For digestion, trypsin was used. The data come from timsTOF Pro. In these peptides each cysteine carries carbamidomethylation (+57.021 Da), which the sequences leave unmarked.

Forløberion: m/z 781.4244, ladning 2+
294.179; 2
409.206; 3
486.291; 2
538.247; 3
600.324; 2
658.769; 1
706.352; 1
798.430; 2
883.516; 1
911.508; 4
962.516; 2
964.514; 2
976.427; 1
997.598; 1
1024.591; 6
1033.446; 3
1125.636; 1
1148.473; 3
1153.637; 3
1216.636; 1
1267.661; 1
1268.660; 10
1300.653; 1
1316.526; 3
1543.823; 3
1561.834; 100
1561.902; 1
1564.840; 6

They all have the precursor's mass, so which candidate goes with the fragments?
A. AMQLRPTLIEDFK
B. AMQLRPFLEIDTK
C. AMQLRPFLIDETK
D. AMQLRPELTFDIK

Chosen: A (AMQLRPTLIEDFK). Matched b and y ions per candidate: 10 for A, 2 for B, 2 for C and 2 for D.

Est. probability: 0.99
Peak assignments: 294.179 [y2+] | 409.206 [y3+] | 538.247 [y4+] | 962.516 [y8+] | 600.324 [b5+] | 798.430 [b7+] | 911.508 [b8+] | 1024.591 [b9+] | 1153.637 [b10+] | 1268.660 [b11+] | 883.516 [a8+] | 1125.636 [a10+] | 1561.834 [prec+]